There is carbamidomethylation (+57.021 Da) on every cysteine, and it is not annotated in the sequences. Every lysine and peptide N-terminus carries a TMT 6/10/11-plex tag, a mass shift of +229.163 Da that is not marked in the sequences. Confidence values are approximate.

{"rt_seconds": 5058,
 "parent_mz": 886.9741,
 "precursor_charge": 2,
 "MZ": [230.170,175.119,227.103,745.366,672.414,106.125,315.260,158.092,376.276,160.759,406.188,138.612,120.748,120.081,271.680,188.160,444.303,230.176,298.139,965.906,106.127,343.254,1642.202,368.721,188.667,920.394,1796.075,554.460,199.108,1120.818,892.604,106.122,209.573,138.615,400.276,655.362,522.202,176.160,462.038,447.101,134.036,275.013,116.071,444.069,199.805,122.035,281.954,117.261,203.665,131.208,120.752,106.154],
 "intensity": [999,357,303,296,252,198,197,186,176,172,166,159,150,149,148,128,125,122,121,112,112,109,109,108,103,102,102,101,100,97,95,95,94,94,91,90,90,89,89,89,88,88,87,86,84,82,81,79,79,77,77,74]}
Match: LTLDLGADLPEACR - probable, 90%
Precursor mass error: -0.3 ppm; Explained intensity: 38%; Protein: E3 ubiquitin-protein ligase RING1 (Sce, Q9VB08); Observed mass: 1771.934 Da; Residues the ladder does not order: L3-D4, L5-D8, L9-E11, A12-C13
Ions assigned:
ion	m/z
y1+	175.119
y3+	406.188
y6+	745.366
b1+	343.254
b2+	444.303
b4+	672.414
y1-NH3+	158.092
a1+	315.260
PEA internal	298.139
whole tag	230.170

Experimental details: Organism(s): Drosophila melanogaster. Proteolysis: trypsin. Fragmentation: HCD.